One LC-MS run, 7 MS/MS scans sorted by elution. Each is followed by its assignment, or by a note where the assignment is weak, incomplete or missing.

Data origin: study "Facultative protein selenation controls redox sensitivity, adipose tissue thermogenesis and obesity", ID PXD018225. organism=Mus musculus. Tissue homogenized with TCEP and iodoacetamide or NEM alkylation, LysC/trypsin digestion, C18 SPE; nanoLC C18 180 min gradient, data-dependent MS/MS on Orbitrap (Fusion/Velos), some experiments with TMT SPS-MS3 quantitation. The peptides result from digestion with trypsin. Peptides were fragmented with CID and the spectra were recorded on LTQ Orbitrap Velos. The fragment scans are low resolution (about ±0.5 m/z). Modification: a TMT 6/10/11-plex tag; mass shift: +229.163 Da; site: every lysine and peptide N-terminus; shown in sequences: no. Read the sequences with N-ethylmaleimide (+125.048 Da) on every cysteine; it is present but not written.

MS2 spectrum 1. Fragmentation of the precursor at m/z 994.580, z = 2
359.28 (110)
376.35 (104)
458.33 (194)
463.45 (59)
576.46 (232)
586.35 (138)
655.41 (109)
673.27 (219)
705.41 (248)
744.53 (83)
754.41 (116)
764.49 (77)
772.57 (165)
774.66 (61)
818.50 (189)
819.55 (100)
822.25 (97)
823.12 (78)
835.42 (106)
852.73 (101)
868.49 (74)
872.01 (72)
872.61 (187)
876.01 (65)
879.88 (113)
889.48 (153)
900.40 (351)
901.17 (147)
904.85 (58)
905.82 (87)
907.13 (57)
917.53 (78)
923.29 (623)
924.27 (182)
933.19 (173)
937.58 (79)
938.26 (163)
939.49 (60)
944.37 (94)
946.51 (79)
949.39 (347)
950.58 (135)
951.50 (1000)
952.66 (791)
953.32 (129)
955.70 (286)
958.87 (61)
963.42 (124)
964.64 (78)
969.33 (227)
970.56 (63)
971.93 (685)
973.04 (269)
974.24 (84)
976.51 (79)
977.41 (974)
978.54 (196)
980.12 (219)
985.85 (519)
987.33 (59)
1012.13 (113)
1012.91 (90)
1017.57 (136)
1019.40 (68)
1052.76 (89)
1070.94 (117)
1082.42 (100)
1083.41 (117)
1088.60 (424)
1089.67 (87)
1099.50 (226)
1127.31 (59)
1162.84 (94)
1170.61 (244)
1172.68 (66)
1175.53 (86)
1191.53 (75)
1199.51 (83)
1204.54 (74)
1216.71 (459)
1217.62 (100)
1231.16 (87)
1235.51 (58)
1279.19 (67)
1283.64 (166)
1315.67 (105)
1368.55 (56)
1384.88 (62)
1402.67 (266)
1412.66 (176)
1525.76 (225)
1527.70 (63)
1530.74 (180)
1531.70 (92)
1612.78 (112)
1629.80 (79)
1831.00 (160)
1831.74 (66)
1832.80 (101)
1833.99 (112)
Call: EVQSVQAQALELSK
Certainty: secure
Next best: none found
Monoisotopic mass: 1987.1356 Da; Explained intensity: 38%; Source protein: Protein PML (Pml, Q60953); Protein positions: 433-446; Organism: Mus musculus; Neutral mass: 1987.145 Da
Peak identities: 359.28 [b1], 376.35 [y1], 458.33 [b2], 463.45 [y2], 576.46 [y3], 586.35 [b3], 655.41 [b4-H2O], 673.27 [b4], 705.41 [y4], 744.53 [a5], 754.41 [b5-H2O], 772.57 [b5], 818.50 [y5], 819.55 [y5 iso1], 872.61 [a6 or y6-NH3], 889.48 [y6], 900.40 [b6], 985.85 [parent-H2O++], 1017.57 [y7], 1082.42 [b8-NH3], 1088.60 [y8], 1089.67 [y8 iso1], 1099.50 [b8], 1170.61 [b9], 1216.71 [y9], 1217.62 [y9 iso1], 1283.64 [b10], 1315.67 [y10], 1402.67 [y11], 1412.66 [b11], 1525.76 [b12], 1530.74 [y12], 1531.70 [y12 iso1], 1612.78 [b13], 1629.80 [y13]

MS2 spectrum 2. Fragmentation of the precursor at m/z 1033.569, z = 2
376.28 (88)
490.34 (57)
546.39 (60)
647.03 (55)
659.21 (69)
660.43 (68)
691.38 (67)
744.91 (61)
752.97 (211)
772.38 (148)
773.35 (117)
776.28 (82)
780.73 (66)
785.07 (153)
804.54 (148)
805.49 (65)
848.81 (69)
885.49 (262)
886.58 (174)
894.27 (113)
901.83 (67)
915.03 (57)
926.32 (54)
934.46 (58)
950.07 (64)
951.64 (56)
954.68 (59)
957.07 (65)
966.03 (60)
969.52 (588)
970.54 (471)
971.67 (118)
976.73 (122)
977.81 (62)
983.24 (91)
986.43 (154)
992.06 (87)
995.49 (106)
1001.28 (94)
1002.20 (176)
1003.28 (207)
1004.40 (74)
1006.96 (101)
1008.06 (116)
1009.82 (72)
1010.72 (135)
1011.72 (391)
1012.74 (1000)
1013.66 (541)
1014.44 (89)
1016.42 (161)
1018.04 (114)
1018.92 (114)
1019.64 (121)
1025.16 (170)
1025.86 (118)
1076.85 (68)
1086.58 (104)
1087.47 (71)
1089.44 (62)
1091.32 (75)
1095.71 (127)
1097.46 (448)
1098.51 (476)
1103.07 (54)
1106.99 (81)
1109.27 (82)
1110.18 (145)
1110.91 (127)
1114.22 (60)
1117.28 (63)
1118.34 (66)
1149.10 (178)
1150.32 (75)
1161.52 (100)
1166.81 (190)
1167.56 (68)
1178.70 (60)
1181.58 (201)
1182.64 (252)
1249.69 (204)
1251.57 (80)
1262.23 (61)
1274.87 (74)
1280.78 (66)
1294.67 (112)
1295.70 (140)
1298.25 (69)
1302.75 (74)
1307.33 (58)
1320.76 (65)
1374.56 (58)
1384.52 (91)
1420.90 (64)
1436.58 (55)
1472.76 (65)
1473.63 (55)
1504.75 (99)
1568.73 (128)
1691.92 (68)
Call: ADENILPDPYYGLK
Certainty: probable
Next best: none found
Monoisotopic mass: 2065.1138 Da; Explained intensity: 18%; Source protein: Cell migration-inducing and hyaluronan-binding protein (Cemip, Q8BI06); Protein positions: 128-141; Organism: Mus musculus; Neutral mass: 2065.123 Da
Peak identities: 376.28 [y1], 546.39 [y3], 659.21 [b4], 691.38 [y4-H2O], 772.38 [b5], 885.49 [b6], 886.58 [b6 iso1], 969.52 [y6], 1097.46 [b8], 1181.58 [y8], 1294.67 [y9], 1504.75 [y11-NH3]

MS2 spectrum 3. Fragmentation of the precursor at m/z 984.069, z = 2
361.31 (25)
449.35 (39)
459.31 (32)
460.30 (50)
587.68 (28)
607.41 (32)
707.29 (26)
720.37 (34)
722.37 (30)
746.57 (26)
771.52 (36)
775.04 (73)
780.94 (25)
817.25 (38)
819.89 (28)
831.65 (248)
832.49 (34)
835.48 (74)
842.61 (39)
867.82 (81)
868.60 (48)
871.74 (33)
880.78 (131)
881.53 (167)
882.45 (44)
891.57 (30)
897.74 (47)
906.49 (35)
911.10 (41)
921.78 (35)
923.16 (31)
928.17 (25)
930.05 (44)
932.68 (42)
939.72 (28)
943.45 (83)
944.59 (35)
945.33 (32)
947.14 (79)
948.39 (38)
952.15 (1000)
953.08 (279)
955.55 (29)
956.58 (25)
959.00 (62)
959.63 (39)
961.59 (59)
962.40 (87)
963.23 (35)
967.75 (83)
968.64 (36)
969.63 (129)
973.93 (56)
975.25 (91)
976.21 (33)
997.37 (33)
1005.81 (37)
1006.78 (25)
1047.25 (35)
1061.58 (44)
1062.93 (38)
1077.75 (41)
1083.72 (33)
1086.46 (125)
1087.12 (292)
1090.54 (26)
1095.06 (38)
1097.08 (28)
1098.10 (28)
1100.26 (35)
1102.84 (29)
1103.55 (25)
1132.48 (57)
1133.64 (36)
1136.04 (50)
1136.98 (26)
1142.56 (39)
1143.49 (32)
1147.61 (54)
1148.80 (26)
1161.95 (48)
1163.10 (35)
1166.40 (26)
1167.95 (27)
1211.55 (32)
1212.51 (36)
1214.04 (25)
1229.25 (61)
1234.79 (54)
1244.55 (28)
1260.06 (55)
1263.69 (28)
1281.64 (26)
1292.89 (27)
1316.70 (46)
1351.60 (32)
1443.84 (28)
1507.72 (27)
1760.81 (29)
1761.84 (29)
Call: MVFINNIALAQM(ox)K
Certainty: probable
Next best: none found
Monoisotopic mass: 1966.1150 Da; Explained intensity: 9%; Source protein: Leucine-rich PPR motif-containing protein, mitochondrial (Lrpprc, Q6PB66); Protein positions: 1175-1187; Organism: Mus musculus; Neutral mass: 1966.123 Da
Peak identities: 361.31 [b1], 460.30 [b2], 607.41 [b3], 720.37 [b4], 722.37 [y4], 835.48 [y5], 906.49 [y6], 975.25 [parent-H2O++], 1061.58 [b7], 1132.48 [b8], 1316.70 [b10], 1507.72 [y11]

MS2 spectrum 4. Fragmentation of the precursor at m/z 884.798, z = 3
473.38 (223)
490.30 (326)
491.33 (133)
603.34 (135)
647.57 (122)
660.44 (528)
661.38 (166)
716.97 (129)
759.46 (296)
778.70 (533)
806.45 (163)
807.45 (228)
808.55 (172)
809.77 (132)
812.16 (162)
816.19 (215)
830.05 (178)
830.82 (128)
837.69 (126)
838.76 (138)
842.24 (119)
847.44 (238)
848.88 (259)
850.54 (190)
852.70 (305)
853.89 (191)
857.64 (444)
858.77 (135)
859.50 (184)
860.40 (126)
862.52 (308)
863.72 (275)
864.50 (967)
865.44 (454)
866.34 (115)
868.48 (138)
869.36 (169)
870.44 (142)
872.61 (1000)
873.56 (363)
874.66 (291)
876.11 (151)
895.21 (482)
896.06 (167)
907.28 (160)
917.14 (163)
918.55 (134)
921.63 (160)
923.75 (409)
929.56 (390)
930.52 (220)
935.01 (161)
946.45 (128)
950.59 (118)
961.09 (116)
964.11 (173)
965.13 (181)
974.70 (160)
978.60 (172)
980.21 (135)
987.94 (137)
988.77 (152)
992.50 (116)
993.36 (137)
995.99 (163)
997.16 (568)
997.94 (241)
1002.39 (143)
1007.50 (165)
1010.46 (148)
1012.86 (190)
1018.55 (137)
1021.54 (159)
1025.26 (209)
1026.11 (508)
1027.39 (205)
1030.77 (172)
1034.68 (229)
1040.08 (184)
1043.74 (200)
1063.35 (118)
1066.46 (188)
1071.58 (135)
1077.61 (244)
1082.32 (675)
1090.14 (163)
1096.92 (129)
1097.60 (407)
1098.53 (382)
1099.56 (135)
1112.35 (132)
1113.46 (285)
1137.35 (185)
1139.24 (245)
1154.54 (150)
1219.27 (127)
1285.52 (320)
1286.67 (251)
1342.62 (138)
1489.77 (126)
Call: GIGMGNLGPAGMGM(ox)EGIGFGINK
Certainty: uncertain
Next best: GIGMGNLGPAGM(ox)GMEGIGFGINK - uncertain
These differ only in where the modification sits.
Source protein: Heterogeneous nuclear ribonucleoprotein M (Hnrnpm, Q9D0E1); Protein positions: 322-344; Organism: Mus musculus; Neutral mass: 2651.372 Da
Peak identities (top candidate): 490.30 [y2], 491.33 [y2 iso1], 603.34 [y3], 660.44 [y4], 661.38 [y4 iso1], 759.46 [b6], 778.70 [y13++], 807.45 [y5], 847.44 [y6-NH3], 862.52 [y15++], 864.50 [y6], 865.44 [y6 iso1], 872.61 [b7], 873.56 [b7 iso1], 895.21 [b17++], 923.75 [b18++], 929.56 [b8], 930.52 [b8 iso1], 997.16 [b19++], 1034.68 [y8], 1082.32 [b21++], 1097.60 [b10], 1139.24 [b22++], 1154.54 [b11], 1285.52 [b12], 1286.67 [b12 iso1], 1342.62 [b13], 1489.77 [b14]

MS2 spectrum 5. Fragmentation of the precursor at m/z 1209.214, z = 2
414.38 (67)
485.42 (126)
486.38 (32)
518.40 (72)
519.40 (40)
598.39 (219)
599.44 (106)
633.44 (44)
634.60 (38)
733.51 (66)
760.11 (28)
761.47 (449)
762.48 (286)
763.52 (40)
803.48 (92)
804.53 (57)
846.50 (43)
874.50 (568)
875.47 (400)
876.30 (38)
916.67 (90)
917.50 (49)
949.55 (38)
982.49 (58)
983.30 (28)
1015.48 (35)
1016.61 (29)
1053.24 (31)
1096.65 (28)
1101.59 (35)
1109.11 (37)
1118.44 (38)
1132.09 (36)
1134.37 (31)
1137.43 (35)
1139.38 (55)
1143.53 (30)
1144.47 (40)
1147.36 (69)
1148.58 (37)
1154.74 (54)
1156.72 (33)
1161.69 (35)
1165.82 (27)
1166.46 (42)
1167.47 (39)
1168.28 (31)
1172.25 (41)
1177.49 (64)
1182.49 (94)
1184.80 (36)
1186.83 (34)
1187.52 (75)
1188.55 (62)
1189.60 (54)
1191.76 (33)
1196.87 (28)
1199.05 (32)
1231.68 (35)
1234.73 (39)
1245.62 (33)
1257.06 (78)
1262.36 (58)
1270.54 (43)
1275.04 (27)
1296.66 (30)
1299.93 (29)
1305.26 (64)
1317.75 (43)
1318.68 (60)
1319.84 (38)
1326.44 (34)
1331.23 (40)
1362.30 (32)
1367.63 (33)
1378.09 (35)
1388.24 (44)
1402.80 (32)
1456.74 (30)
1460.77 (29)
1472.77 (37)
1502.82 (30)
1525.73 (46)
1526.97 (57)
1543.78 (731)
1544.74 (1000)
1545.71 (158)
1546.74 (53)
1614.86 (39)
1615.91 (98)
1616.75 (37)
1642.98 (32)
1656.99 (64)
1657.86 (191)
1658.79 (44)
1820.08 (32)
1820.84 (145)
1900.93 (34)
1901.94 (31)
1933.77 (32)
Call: IAALYIPESSQVIGLDAAK
Certainty: secure
Next best: none found
Monoisotopic mass: 2416.3983 Da; Explained intensity: 45%; Source protein: Dystonin (Dst, Q91ZU6); Protein positions: 1894-1912; Organism: Mus musculus; Neutral mass: 2416.413 Da
Peak identities: 414.38 [b2], 485.42 [b3], 486.38 [b3 iso1], 518.40 [y3], 598.39 [b4], 599.44 [b4 iso1], 633.44 [y4], 733.51 [a5], 761.47 [b5], 762.48 [b5 iso1], 803.48 [y6], 804.53 [y6 iso1], 846.50 [a6], 874.50 [b6], 875.47 [b6 iso1], 916.67 [y7], 917.50 [y7 iso1], 1317.75 [y11], 1402.80 [b11], 1543.78 [y13], 1614.86 [b13], 1656.99 [y14], 1820.08 [y15]

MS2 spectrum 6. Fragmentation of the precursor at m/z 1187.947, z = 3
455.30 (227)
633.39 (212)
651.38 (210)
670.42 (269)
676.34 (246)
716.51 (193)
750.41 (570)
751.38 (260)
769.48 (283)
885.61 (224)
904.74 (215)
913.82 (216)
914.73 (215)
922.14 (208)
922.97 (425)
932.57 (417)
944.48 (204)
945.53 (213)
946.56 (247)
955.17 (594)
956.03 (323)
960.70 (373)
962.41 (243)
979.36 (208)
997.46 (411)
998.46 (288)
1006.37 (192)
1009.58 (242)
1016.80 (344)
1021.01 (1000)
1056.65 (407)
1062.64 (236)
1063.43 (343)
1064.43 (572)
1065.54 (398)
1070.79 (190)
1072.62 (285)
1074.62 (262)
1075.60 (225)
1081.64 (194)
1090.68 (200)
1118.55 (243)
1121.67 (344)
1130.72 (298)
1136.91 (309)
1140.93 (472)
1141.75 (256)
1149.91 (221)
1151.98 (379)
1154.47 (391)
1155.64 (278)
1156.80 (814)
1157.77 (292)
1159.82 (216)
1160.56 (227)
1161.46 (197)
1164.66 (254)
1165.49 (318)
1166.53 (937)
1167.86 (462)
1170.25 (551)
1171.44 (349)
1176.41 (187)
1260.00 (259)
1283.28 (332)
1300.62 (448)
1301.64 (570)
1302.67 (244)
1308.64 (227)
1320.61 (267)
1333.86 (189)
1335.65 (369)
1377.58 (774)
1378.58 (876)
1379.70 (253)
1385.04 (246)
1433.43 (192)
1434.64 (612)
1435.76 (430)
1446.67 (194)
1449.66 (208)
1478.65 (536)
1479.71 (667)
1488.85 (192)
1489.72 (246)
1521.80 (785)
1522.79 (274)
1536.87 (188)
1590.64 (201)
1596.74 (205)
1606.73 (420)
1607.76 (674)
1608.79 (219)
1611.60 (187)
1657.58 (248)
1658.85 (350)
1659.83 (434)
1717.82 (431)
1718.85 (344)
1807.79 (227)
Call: ELVVVYGTTENSPVTFM(ox)NFPEDTLEQK
Certainty: secure
Next best: none found
Monoisotopic mass: 3560.8002 Da; Explained intensity: 28%; Source protein: Medium-chain acyl-CoA ligase ACSF2, mitochondrial (Acsf2, Q8VCW8); Protein positions: 403-429; Organism: Mus musculus; Neutral mass: 3560.819 Da
Peak identities: 633.39 [y3], 670.42 [b4], 769.48 [b5], 922.97 [y13++], 932.57 [b6], 944.48 [y6-H2O], 945.53 [y6-NH3], 962.41 [y6], 1021.01 [y15++], 1062.64 [a8], 1064.43 [y16++], 1072.62 [b8-H2O], 1090.68 [b8], 1121.67 [y17++], 1300.62 [b21++], 1320.61 [b10], 1335.65 [y9], 1434.64 [b11], 1435.76 [b11 iso1], 1446.67 [y23++], 1449.66 [y10], 1521.80 [b12], 1522.79 [b12 iso1], 1536.87 [y25-H2O++], 1596.74 [y11], 1717.82 [b14], 1718.85 [b14 iso1]

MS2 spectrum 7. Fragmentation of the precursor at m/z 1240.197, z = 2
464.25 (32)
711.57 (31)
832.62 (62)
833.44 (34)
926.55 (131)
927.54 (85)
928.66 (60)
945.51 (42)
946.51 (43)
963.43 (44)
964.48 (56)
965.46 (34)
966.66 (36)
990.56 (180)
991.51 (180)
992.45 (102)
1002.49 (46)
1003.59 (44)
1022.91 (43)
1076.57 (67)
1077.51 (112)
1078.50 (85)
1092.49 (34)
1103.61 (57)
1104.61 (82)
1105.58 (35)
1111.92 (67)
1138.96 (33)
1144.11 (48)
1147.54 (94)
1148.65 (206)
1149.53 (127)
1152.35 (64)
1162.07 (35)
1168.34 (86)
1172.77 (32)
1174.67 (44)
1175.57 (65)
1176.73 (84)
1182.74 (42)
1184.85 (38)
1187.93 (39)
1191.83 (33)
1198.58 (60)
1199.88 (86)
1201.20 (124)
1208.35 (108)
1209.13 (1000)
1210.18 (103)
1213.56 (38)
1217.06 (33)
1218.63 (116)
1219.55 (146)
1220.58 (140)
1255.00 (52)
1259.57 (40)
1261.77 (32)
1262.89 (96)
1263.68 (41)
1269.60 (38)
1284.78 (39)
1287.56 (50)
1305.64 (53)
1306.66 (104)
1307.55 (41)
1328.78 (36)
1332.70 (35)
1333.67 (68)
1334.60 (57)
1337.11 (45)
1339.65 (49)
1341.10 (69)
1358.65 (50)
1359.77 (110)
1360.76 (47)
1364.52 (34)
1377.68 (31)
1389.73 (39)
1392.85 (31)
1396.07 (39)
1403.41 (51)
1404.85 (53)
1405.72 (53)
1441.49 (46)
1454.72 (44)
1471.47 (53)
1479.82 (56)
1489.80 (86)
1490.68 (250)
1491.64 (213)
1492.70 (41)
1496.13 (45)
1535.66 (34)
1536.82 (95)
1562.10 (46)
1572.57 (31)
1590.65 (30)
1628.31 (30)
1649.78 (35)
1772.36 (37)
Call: YAICSALAASALPALVM(ox)SK
Certainty: probable
Next best: none found
Monoisotopic mass: 2478.3632 Da; Explained intensity: 13%; Source protein: Large ribosomal subunit protein uL4 (Rpl4, Q9D8E6); Protein positions: 122-140; Organism: Mus musculus; Neutral mass: 2478.379 Da
Peak identities: 464.25 [b2], 945.51 [b6-H2O], 963.43 [b6], 990.56 [y7], 1076.57 [b7], 1103.61 [y8], 1147.54 [b8], 1174.67 [y9], 1218.63 [b9], 1261.77 [y10], 1287.56 [b10-H2O], 1305.64 [b10], 1332.70 [y11], 1358.65 [b11-H2O], 1489.80 [b12]